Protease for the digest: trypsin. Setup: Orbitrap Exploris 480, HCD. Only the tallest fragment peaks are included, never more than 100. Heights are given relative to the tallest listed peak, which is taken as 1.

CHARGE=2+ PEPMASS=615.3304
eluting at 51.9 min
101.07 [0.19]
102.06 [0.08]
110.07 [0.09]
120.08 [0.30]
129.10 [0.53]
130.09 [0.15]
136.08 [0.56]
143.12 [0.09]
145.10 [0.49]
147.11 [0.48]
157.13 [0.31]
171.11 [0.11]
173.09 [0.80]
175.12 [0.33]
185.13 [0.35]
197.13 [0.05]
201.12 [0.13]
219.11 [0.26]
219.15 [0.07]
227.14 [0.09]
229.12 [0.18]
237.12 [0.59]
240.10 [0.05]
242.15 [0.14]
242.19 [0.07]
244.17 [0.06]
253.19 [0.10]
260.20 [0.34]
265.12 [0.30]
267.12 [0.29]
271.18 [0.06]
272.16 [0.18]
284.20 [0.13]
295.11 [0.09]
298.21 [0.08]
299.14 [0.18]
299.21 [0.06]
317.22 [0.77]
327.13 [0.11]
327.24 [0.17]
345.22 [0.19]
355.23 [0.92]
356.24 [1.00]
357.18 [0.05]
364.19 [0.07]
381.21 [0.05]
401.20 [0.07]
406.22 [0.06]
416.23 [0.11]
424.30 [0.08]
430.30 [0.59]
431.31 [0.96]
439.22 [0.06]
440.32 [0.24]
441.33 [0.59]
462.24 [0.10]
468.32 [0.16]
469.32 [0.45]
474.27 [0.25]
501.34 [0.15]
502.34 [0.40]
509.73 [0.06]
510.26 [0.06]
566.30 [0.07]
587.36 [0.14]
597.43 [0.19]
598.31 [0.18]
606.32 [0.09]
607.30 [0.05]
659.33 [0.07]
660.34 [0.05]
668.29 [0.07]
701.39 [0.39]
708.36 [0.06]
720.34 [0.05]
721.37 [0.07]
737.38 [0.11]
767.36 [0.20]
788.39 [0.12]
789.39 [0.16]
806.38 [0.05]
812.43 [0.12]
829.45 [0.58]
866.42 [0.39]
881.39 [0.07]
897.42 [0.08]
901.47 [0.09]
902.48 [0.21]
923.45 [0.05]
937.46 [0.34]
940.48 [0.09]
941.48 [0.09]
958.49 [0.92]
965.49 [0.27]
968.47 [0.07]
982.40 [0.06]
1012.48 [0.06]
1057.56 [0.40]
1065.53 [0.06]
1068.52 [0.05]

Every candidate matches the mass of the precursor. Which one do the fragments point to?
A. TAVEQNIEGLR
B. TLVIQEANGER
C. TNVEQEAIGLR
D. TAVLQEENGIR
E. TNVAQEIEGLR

The answer is A. Counting the matched b and y ions gives 10 for A, 1 for B, 2 for C, 6 for D and 4 for E.

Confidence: 0.99
Annotated peaks: 175.12: y1, 345.22: y3, 474.27: y4, 701.39: y6, 829.45: y7, 958.49: y8, 1057.56: y9, 173.09: b2, 272.16: b3, 401.20: b4, 271.18: y2-NH3, 812.43: y7-NH3, 406.22: y7-H2O²⁺, 940.48: y8-H2O, 941.48: y8-NH3, 145.10: a2, 244.17: a3, 606.32: precursor-H2O²⁺, 357.18: int VEQ, 101.07: immonium Q, 102.06: immonium E
Likely also present: TYVVVNDYEK, charge 2, m/z 615.30; its peaks: 147.11: y1, 265.12: b2, 364.19: b3, 668.29: y5, 767.36: y6, 866.42: y7, 965.49: y8